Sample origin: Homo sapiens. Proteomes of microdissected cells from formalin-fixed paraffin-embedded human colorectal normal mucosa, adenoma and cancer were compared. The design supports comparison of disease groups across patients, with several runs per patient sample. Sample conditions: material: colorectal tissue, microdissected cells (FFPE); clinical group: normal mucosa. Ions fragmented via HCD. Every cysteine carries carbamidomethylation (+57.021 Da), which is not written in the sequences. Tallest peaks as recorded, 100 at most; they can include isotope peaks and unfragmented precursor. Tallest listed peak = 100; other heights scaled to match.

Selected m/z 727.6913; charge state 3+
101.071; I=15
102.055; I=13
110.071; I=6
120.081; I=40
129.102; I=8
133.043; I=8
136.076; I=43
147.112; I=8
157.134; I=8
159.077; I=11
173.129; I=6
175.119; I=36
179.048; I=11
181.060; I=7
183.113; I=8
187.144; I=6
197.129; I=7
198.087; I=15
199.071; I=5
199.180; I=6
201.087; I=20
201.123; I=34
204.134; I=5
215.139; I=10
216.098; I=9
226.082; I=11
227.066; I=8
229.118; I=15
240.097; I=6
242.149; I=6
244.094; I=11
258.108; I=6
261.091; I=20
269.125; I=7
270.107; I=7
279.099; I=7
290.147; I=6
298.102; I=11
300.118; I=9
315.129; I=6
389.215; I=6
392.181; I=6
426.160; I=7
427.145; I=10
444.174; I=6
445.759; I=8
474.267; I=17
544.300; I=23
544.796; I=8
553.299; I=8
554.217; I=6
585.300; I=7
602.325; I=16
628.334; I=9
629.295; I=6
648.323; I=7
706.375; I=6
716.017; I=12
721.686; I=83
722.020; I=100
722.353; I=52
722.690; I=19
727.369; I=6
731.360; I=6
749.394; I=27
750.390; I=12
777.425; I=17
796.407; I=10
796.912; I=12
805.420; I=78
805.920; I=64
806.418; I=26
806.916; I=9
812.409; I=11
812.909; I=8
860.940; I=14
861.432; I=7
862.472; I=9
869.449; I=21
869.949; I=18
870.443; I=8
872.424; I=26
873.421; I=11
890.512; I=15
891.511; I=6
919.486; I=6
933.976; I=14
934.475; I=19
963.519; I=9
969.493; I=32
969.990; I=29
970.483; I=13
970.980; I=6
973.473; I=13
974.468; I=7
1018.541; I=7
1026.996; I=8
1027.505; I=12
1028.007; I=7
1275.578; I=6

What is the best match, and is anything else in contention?
QDAEQPTRYETLFQALDR
P(correct): 0.99

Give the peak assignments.
101.071  a(1)+
102.055  imm E
120.081  imm F
136.076  imm Y
175.119  y(1)+
187.144  internal TL-CO
197.129  internal TL-H2O
201.087  internal AE
201.123  internal LD-CO
215.139  internal TL
216.098  a(2)+
226.082  b(2)-H2O+
227.066  b(2)-NH3+
229.118  internal LD
240.097  internal EQ-H2O
244.094  b(2)+
258.108  internal EQ
290.147  y(2)+
298.102  b(3)-NH3+
315.129  b(3)+
389.215  internal LFQ
426.160  b(4)-H2O+
427.145  b(4)-NH3+
444.174  b(4)+
474.267  y(4)+
554.217  b(5)-H2O+
585.300  y(5)-NH3+
602.325  y(5)+
706.375  y(11)++
721.686  p-H2O+++
722.020  p-H2O+++ isotope
722.353  p-H2O+++ 2nd isotope
722.690  p-H2O+++ 3rd isotope
749.394  y(6)+
796.407  y(13)-H2O++
796.912  y(13)-NH3++
805.420  y(13)++
805.920  y(13)++ isotope
806.418  y(13)++ 2nd isotope
806.916  y(13)++ 3rd isotope
860.940  y(14)-NH3++
862.472  y(7)+
869.449  y(14)++
869.949  y(14)++ isotope
870.443  y(14)++ 2nd isotope
933.976  y(15)++
934.475  y(15)++ isotope
963.519  y(8)+
969.493  y(16)++
969.990  y(16)++ isotope
970.483  y(16)++ 2nd isotope
970.980  y(16)++ 3rd isotope
1026.996  y(17)++
1027.505  y(17)++ isotope
1028.007  y(17)++ 2nd isotope

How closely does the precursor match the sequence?
The m/z should be 727.6905 in theory, so the error is +1.0 ppm.

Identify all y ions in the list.
y1, y2, y4, y5, y6, y7, y8, y11, y13, y14, y15, y16 and y17.

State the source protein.
Mitochondrial adenyl nucleotide antiporter SLC25A24 (SLC25A24, Q6NUK1), residues 16 to 33.